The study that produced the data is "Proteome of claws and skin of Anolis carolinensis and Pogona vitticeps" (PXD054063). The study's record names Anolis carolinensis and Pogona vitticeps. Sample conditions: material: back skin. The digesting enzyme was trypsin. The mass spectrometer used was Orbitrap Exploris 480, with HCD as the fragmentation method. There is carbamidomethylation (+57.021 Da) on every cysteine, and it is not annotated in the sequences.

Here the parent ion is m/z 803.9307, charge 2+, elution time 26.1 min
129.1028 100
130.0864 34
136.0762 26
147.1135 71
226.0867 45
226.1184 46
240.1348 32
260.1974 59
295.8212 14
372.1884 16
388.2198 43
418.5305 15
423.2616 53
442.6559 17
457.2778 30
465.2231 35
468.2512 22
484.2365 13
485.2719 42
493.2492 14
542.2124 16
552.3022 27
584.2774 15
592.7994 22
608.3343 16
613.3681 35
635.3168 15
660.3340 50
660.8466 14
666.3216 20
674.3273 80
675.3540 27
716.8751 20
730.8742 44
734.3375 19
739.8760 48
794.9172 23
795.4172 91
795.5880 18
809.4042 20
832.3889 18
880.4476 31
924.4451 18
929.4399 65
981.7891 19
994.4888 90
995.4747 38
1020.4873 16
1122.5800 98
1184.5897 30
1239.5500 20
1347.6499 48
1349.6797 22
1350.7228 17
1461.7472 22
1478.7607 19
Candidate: KENLKNAQEEYIK [very high]
Elemental formula: C70H115N19O24 | Share of listed intensity explained: 64% | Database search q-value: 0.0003 | Observed mass: 1605.847 Da | Residues the ladder does not order: Q8-E9
Peaks accounted for: y1-18 (129.1028), y1-17 (130.0864), imm. Y (136.0762), y1 (147.1135), b2-18 (240.1348), y2 (260.1974), b3 (372.1884), y3 (423.2616), a4 (457.2778), b4-17 (468.2512), b4 (485.2719), y4 (552.3022), b10-17(2+) (584.2774), b10(2+) (592.7994), b5 (613.3681), b11(2+) (674.3273), y11(2+) (675.3540), b12(2+) (730.8742), y12(2+) (739.8760), prec-18(2+) (794.9172), prec-17(2+) (795.4172), y6 (809.4042), y7 (880.4476), y8 (994.4888), y9 (1122.5800), b10 (1184.5897), b11 (1347.6499), y12 (1478.7607)